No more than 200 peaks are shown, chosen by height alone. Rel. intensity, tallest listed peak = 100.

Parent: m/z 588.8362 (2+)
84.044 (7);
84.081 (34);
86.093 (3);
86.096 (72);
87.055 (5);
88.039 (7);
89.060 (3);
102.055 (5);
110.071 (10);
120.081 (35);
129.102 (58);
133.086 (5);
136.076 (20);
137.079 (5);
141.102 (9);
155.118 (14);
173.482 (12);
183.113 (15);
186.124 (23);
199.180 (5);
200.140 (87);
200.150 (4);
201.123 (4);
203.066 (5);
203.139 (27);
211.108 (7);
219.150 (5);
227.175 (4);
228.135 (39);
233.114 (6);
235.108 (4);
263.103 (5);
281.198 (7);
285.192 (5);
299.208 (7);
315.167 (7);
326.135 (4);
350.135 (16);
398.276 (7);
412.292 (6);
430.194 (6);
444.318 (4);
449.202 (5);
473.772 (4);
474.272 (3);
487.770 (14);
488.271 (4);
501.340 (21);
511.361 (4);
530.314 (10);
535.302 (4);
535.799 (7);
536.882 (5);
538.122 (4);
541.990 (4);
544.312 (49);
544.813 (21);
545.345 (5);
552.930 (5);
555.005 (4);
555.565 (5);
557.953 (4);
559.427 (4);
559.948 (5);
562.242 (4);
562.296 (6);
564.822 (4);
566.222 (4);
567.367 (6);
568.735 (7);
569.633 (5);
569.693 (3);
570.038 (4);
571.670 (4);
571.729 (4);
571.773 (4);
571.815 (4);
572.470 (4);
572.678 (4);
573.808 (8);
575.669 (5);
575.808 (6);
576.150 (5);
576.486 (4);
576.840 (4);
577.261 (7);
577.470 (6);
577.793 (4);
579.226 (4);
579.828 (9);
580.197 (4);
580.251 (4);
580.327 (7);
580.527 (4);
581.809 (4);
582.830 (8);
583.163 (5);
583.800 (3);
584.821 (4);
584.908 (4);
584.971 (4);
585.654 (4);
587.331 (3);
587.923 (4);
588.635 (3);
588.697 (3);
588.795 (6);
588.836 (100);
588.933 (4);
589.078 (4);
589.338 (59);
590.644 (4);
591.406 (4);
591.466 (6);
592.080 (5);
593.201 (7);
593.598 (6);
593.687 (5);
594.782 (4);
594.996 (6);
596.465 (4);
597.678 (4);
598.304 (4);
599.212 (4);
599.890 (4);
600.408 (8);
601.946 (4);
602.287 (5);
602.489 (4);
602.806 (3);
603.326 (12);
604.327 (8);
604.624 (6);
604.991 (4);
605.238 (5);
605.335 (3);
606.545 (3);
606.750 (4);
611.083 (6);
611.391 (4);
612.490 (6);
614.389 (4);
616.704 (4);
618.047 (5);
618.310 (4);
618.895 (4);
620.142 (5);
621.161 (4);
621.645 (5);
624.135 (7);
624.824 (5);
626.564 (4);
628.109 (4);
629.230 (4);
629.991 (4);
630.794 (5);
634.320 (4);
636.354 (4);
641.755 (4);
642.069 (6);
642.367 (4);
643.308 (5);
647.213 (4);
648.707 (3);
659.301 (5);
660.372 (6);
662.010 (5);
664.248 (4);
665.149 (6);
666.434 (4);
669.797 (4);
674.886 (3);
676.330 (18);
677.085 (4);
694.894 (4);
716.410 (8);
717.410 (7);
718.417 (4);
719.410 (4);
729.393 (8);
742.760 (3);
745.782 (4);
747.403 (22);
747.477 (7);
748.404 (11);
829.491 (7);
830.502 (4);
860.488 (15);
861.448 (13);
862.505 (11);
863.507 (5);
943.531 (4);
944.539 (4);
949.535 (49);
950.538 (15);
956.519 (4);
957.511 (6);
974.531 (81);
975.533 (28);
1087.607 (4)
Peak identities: {"588.836": "precursor++", "200.140": "a2+", "974.531": "b9+", "86.096": "Imm-L/I", "589.338": "precursor++ isotope", "544.312": "b10++", "949.535": "y9+", "228.135": "b2+", "120.081": "Imm-F", "84.081": "Imm-K-NH3", "975.533": "b9+ isotope", "203.139": "y2+", "186.124": "GK internal", "544.813": "b10++ isotope", "501.340": "y5+", "676.330": "b6+", "350.135": "SDF internal", "950.538": "y9+ isotope", "183.113": "LS-H2O internal", "487.770": "b9++", "861.448": "b8+", "862.505": "y8+", "579.828": "precursor-H2O++", "600.408": "y6+", "580.327": "precursor-H2O++ isotope", "299.208": "GKI internal", "747.477": "y7+", "398.276": "VGKI internal", "315.167": "b3+", "535.799": "b10-NH3++", "88.039": "Imm-D", "577.261": "b5+", "211.108": "b2-NH3+", "957.511": "b9-NH3+", "430.194": "b4+", "412.292": "GKIL internal", "87.055": "a1+", "263.103": "DF internal", "285.192": "VGK internal", "449.202": "SDFV internal", "203.066": "SD internal", "863.507": "y8+ isotope", "659.301": "b6-NH3+", "199.180": "IL-CO internal", "444.318": "y4+", "488.271": "b9++ isotope", "227.175": "IL internal", "535.302": "b10-H2O++", "956.519": "b9-H2O+", "235.108": "DF-CO internal", "1087.607": "b10+", "201.123": "LS internal"}
Best candidate: NLSDFVGKILA
How sure: confident, 99%
Next best: none in contention
Calculated monoisotopic mass: 1175.6550 Da
Precursor error: +2.4 ppm
Matched intensity: 55%
Backbone bonds with an ion: 9 of 10
Stretches of unproven order: N1-L2

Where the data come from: Sample from Homo sapiens. Conditions of this sample: run type: fraction series; strain: SK-N-MC expressing HLA-A*02:01; material: cells; health: Ewing sarcoma; treatment: interferon gamma; dose: 100 IU/mL; time: 24 h; extract: HLA class I peptides (bb7.2 immunoprecipitation); fraction: 7. No protease was added before measurement. Which instrument and fragmentation? Orbitrap Fusion and HCD.